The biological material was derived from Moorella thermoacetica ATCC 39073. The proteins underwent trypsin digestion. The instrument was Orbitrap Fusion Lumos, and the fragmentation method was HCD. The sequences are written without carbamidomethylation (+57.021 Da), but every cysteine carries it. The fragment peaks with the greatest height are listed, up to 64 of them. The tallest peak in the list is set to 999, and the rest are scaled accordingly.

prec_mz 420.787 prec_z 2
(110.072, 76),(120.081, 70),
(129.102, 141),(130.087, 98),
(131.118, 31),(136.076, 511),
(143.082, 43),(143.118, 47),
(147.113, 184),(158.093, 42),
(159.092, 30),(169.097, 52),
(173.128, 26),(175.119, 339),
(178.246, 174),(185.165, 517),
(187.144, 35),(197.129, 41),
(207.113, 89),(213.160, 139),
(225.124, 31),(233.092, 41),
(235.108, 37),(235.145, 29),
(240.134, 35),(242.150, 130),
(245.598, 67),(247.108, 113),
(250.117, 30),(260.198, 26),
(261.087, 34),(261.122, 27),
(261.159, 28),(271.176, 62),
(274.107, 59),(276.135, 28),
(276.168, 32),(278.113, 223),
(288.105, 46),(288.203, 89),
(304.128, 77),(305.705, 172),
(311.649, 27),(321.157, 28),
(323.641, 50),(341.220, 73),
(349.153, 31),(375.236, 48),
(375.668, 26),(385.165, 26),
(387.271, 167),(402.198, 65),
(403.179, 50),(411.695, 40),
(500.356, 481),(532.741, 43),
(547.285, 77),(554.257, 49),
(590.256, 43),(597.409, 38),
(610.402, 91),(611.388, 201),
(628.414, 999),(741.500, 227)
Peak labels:
y1	175.119
y2	288.203
y3	387.271
y4	500.356
y5	628.414
y6	741.500
b2	213.160
b3	341.220
y1-NH3	158.093
y2-NH3	271.176
y5-NH3	611.388
a2	185.165
internal LQ	242.150
Match: VLQLVLR (confidence 0.99)
PTMs: none
Monoisotopic mass: 839.5593 Da
Share of listed intensity explained: 50%
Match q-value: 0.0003
Stretches of unproven order: none